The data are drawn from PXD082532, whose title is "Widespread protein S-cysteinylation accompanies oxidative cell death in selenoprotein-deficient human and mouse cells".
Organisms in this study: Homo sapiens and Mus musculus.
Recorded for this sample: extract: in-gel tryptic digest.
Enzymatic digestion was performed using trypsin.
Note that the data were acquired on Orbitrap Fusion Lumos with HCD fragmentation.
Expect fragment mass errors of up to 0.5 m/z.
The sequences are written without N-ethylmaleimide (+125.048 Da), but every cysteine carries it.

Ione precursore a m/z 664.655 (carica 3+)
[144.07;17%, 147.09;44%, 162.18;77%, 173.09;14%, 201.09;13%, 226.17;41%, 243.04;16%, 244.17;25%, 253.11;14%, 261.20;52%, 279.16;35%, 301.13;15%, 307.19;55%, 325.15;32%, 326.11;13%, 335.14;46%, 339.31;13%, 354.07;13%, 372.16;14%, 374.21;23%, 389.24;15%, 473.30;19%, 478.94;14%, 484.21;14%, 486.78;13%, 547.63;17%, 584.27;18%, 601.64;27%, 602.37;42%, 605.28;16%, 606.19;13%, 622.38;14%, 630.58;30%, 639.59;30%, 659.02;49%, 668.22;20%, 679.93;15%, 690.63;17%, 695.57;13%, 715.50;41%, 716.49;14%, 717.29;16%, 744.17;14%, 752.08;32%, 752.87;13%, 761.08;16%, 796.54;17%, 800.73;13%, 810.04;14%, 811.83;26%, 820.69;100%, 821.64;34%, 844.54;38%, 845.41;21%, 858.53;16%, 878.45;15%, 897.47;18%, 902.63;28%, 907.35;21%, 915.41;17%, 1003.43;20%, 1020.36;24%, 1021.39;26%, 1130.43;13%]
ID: (ac)-FYHDWNDKEIEVLNK
Confidence: 55%
Next best: other (prob. 45%)
Precursor neutral mass: 1990.943 Da
Marked peaks: y1 at 147.09 | a1 at 162.18 | y2-NH3 at 244.17 | y2 at 261.20 | a2 at 325.15 | b2-H2O at 335.14 | y3 at 374.21 | y4 at 473.30 | y8(2+) at 486.78 | y13(3+) at 547.63 | y10(2+) or y14(3+) at 601.64 | y5 at 602.37 | b4 at 605.28 | b9(2+) at 639.59 | precursor-H2O(3+) at 659.02 | y6 at 715.50 | y6+i at 716.49 | y12(2+) at 752.08 | b12(2+) at 810.04 | y13(2+) at 820.69 | y7 at 844.54 | y7+i at 845.41 | b7 at 1020.36